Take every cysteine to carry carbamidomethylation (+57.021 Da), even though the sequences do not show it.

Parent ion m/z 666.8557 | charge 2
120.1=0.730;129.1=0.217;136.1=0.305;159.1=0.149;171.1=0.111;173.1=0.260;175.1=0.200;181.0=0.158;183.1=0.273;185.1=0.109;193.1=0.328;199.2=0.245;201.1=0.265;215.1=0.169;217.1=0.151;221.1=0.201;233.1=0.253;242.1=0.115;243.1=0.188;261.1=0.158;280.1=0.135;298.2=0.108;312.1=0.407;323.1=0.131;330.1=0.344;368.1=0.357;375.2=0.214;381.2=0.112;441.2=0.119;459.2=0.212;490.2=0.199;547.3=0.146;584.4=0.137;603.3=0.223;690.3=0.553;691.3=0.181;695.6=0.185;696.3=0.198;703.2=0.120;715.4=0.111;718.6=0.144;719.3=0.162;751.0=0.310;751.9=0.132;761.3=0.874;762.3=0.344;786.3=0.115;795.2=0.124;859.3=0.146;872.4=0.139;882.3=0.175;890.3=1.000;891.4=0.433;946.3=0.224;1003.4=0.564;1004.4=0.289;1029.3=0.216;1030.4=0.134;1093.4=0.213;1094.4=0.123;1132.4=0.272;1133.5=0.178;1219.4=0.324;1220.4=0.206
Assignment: ISELEASIDSLR (confident, 99%)
Chemical formula: C56H97N15O22; Monoisotopic mass: 1331.6933 Da; Precursor error: +2.7 ppm; Explained intensity: 50%; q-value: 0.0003; Protein match: Uncharacterized protein (A0A913WWE5); Location: 359-370; Species: Exaiptasia diaphana; Precursor neutral mass: 1331.697 Da; Residues the ladder does not order: S10-L11
Assignments:
120.1=0.730 n/a;129.1=0.217 n/a;136.1=0.305 n/a;159.1=0.149 n/a;171.1=0.111 n/a;173.1=0.260 a2;175.1=0.200 y1;181.0=0.158 n/a;183.1=0.273 b2-H2O;185.1=0.109 n/a;193.1=0.328 n/a;199.2=0.245 n/a;201.1=0.265 b2;215.1=0.169 n/a;217.1=0.151 n/a;221.1=0.201 n/a;233.1=0.253 n/a;242.1=0.115 n/a;243.1=0.188 n/a;261.1=0.158 n/a;280.1=0.135 n/a;298.2=0.108 n/a;312.1=0.407 b3-H2O;323.1=0.131 n/a;330.1=0.344 b3;368.1=0.357 n/a;375.2=0.214 y3;381.2=0.112 y7²⁺;441.2=0.119 n/a;459.2=0.212 n/a;490.2=0.199 y4;547.3=0.146 n/a;584.4=0.137 n/a;603.3=0.223 y5;690.3=0.553 y6;691.3=0.181 y6 iso1;695.6=0.185 n/a;696.3=0.198 n/a;703.2=0.120 n/a;715.4=0.111 n/a;718.6=0.144 n/a;719.3=0.162 n/a;751.0=0.310 n/a;751.9=0.132 n/a;761.3=0.874 y7;762.3=0.344 y7 iso1;786.3=0.115 n/a;795.2=0.124 n/a;859.3=0.146 n/a;872.4=0.139 y8-H2O;882.3=0.175 n/a;890.3=1.000 y8;891.4=0.433 y8 iso1;946.3=0.224 n/a;1003.4=0.564 y9;1004.4=0.289 y9 iso1;1029.3=0.216 n/a;1030.4=0.134 n/a;1093.4=0.213 n/a;1094.4=0.123 n/a;1132.4=0.272 y10;1133.5=0.178 y10 iso1;1219.4=0.324 y11;1220.4=0.206 y11 iso1

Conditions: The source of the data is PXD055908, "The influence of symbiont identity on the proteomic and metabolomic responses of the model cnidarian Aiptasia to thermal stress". Sample origin: Exaiptasia diaphana. Experimental condition: material: host tissue fraction (symbionts removed). Proteolysis was carried out with trypsin. Fragment spectra were generated by HCD and measured on Orbitrap Fusion Lumos. Fragment masses are of low resolution, good to about 0.5 m/z.